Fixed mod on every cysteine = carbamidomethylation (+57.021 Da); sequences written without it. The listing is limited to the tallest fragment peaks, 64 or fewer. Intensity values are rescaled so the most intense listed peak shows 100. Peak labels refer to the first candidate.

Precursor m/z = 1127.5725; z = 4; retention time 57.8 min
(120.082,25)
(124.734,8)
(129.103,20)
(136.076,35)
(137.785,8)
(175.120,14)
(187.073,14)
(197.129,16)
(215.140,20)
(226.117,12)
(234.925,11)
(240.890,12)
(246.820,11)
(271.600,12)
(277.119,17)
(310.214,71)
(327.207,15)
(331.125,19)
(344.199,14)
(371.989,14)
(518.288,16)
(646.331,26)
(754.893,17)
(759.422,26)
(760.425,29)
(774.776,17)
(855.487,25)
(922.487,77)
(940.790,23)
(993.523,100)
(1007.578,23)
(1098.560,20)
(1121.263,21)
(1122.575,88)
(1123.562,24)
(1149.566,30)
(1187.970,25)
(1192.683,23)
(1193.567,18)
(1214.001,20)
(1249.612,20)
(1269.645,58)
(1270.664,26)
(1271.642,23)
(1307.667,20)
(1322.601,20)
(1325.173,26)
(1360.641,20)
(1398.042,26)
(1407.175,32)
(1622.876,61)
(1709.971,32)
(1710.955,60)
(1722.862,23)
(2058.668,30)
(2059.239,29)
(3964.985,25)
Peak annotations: y4 at 518.288, y5 +Q at 646.331, y6 +L at 759.422, y7 +Y at 922.487, y8 +A at 993.523, y9 +E at 1122.575, y10 +F at 1269.645, y19++ at 1149.566, b2 +LT at 215.140, y1-H2O at 129.103, b2-H2O at 197.129, b3-H2O at 310.214, Imm-F at 120.082, Imm-Y at 136.076
Proposed sequence: LTIVDTVGFGDQINKDDSYKPIVEYIDAQFEAYLQEELK
Posterior probability: 60%
Other candidates: -

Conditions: organism=Homo sapiens. Protein digestion was performed with trypsin. Note that fragmentation was by HCD.